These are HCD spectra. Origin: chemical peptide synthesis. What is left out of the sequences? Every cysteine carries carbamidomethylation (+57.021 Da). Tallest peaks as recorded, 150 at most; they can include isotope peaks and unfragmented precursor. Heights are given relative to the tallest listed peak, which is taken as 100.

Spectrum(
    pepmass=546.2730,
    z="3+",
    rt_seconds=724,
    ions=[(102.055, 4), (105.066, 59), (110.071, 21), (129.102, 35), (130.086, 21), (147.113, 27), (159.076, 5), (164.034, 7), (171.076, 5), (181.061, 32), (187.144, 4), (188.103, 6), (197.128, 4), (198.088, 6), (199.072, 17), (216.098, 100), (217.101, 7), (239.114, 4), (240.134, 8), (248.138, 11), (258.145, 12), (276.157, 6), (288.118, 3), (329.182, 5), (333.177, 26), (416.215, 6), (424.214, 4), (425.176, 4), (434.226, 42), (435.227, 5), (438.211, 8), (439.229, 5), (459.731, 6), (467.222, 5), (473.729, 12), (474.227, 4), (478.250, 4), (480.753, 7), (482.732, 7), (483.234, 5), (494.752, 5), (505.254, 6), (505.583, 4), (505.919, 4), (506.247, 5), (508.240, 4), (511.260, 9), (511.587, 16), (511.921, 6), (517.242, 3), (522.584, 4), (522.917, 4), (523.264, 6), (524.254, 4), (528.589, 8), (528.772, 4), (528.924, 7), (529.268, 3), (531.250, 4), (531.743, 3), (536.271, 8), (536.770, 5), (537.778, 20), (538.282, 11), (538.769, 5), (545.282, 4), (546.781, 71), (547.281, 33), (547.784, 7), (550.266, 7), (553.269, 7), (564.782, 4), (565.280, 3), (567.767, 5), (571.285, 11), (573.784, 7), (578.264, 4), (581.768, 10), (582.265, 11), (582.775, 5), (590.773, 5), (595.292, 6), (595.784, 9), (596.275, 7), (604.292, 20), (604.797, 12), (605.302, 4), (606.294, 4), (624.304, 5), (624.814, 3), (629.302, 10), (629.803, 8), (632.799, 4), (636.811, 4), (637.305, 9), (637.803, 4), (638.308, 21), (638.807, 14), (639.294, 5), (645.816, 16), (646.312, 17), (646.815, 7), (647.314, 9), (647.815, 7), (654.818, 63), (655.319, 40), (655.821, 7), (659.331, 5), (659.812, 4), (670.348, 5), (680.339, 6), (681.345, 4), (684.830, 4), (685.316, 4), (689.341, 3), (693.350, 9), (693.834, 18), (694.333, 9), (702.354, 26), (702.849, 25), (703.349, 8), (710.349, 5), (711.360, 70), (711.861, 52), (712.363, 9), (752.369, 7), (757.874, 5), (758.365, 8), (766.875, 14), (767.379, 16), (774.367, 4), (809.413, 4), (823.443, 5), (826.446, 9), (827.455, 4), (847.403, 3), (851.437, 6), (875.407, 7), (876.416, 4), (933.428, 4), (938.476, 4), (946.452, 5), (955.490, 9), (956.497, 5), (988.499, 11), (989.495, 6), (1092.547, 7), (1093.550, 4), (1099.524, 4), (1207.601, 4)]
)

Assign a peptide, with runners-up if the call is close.
1. SQLTDHERVHTGEK [0.99]

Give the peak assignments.
216.098 b2, 711.360 y12²⁺, 654.818 y11²⁺, 711.861 y12²⁺+i, 434.226 y4, 655.319 y11²⁺+i, 129.102 y1-H2O, 147.113 y1, 333.177 y3, 702.354 y12-H2O²⁺, 110.071 imm(H), 130.086 y1-NH3, 537.778 y9-H2O²⁺, 604.292 y10²⁺, 199.072 b2-NH3, 646.312 y11-NH3²⁺, 645.816 y11-H2O²⁺, 767.379 y13-NH3²⁺+i, 766.875 y13-NH3²⁺, 258.145 y2-H2O, 604.797 y10²⁺+i, 571.285 y5, 538.282 y9-H2O²⁺+i, 647.314 y11-NH3²⁺+2i, 955.490 y8, 712.363 y12²⁺+2i, 826.446 y7, 595.784 y10-NH3²⁺, 553.269 y5-H2O, 655.821 y11²⁺+2i, 1092.547 y9, 646.815 y11-NH3²⁺+i, 217.101 b2+i, 647.815 y11-NH3²⁺+3i, 198.088 b2-H2O, 276.157 y2, 416.215 y4-H2O, 188.103 a2, 595.292 y10-H2O²⁺, 435.227 y4+i, 956.497 y8+i, 159.076 internal-TG, 670.348 y6, 467.222 internal-LTDH, 329.182 b3, 478.250 y8²⁺, 239.114 internal-HT, 1207.601 y10, 938.476 y8-NH3, 425.176 internal-HTGE, 102.055 imm(E), 605.302 y10²⁺+2i, 827.455 y7+i, 809.413 y7-NH3, 1093.550 y9+i, 288.118 internal-TGE

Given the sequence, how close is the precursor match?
+0.4 ppm, based on a calculated m/z of 546.2728.

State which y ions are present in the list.
y1, y2, y3, y4, y5, y6, y7, y8, y9, y10, y11 and y12.